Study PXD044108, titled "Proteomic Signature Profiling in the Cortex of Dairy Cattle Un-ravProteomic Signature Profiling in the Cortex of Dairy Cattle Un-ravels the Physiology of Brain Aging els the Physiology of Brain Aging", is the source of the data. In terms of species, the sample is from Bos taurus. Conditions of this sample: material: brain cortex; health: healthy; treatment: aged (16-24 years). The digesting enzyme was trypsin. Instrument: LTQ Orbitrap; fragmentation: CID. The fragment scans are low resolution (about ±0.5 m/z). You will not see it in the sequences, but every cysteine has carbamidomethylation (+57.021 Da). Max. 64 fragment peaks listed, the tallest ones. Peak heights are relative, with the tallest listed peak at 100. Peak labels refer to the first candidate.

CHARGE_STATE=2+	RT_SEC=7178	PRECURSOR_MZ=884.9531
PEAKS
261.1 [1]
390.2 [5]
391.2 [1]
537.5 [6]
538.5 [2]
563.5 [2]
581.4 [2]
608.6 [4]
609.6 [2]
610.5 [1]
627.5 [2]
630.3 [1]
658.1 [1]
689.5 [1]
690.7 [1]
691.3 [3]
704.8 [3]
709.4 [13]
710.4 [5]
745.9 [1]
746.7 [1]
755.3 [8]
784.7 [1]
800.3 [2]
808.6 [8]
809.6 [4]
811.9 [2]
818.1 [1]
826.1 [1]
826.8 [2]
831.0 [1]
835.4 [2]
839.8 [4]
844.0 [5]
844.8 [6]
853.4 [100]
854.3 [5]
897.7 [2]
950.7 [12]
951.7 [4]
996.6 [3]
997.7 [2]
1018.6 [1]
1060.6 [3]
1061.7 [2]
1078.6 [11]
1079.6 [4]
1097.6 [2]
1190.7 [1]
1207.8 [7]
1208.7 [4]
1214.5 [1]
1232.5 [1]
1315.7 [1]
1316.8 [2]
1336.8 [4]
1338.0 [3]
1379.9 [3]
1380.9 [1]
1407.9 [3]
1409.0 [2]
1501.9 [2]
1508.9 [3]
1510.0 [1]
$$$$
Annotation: [(390.2, "y3"), (537.5, "y4"), (608.6, "y5"), (709.4, "y6"), (808.6, "y7"), (950.7, "y9"), (1078.6, "y10"), (1207.8, "y11"), (1336.8, "y12"), (1407.9, "y13"), (704.8, "y13^2+"), (1508.9, "y14"), (755.3, "y14^2+"), (691.3, "b6"), (1379.9, "b13"), (391.2, "y3 iso1"), (538.5, "y4 iso1"), (710.4, "y6 iso1"), (809.6, "y7 iso1"), (951.7, "y9 iso1"), (1079.6, "y10 iso1"), (1208.7, "y11 iso1"), (1338.0, "y12 iso1"), (1380.9, "b13 iso1"), (1409.0, "y13 iso1"), (1510.0, "y14 iso1")]
Candidate peptides:
  M(ox)LTAEEKAAVTAFWGK: 99%
Modifications: oxidation on M1; Formula: C80H125N19O24S; Bonds covered: 11 of 15; Protein match: Hemoglobin subunit beta (HBB, P02070); Neutral mass: 1767.892 Da; Order not fixed by the main ion series: M1-L2, W14-K16